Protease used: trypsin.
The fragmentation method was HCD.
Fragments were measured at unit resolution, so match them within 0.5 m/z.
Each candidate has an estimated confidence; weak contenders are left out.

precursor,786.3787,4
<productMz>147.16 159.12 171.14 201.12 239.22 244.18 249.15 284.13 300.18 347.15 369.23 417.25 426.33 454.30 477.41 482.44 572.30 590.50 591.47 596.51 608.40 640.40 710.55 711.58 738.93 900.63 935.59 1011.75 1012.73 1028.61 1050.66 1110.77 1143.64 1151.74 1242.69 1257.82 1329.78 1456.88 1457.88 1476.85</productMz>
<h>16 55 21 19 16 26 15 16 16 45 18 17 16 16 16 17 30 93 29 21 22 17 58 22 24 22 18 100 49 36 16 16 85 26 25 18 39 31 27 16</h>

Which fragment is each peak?
y1 +K = 147.16; y5 = 590.50; y8 +TED = 935.59; y9 +D = 1050.66; y10 +T = 1151.74; b3 +VRL = 369.23; b4 +L = 482.44; b5 +N = 596.51; b6 +N = 710.55; b8 +WD = 1011.75; b9 +V = 1110.77; y5-H2O = 572.30; b2-NH3 = 239.22; a10 = 1242.69; y13 or b12 = 1456.88; imm W = 159.12; y5 13C = 591.47; b6 13C = 711.58; b8 13C = 1012.73

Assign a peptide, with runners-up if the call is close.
{"VRLLNNWDVC[+57.0215]ADMVGTFTDTEDPAKFK": "99%"}

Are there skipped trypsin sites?
missed=2; after R2 and K25.

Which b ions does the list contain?
b3, b4, b5, b6, b8 and b9.

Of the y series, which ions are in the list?
y1, y5, y8, y9 and y10.